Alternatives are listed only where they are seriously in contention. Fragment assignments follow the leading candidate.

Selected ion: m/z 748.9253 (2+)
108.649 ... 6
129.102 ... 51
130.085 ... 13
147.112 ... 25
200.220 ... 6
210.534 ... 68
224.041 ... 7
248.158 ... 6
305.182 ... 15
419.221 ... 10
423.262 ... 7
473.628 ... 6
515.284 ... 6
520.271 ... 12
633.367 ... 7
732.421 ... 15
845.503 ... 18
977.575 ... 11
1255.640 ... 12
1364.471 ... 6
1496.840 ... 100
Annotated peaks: y_1-H2O (129.102) | y_1-NH3 (130.085) | y_1 (147.112) | y_2 (248.158) | y_3 (305.182) | y_4 (419.221) | y_8^2 (423.262) | b_5 (515.284) | y_5 (520.271) | y_6 (633.367) | y_7 (732.421) | y_8 (845.503) | b_9 (977.575) | y_12 (1255.640) | prec (1496.840)
Call: KLSADHLVITNGTK
Estimated probability: 0.99
Elemental formula: C65H113N19O21
Theoretical neutral mass: 1495.8358 Da
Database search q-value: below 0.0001
Precursor neutral mass: 1495.836 Da

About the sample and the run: Species sampled: Bacillus subtilis subsp. subtilis str. 168. Sample conditions: strain: 168. The proteins underwent trypsin digestion. Run on Q Exactive.